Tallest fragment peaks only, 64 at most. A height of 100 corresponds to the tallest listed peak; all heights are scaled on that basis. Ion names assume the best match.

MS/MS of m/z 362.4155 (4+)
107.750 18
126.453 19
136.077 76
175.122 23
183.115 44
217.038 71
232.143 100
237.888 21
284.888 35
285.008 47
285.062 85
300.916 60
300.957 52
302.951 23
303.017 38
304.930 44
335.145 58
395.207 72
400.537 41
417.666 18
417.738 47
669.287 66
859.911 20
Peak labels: 232.143 [y2], 136.077 [imm. Y], 395.207 [y3], 669.287 [b5], 335.145 [b5++], 175.122 [y1]
Hits:
1. MRHEDPNGDYGR: 0.90
Mods: none; Chemical formula: C58H87N21O21S; Share of listed intensity explained: 37%; Bond coverage: 4 of 11; Observed mass: 1445.633 Da

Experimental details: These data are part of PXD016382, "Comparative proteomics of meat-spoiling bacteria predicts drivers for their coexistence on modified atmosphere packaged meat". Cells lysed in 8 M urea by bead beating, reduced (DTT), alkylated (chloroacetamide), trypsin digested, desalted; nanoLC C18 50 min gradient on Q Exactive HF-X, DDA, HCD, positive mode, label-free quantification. Conditions of this sample: material: bacterial cells; medium: meat simulation medium; time: exponential growth phase. The protease used was trypsin. Spectra were recorded on Q Exactive HF-X using HCD fragmentation.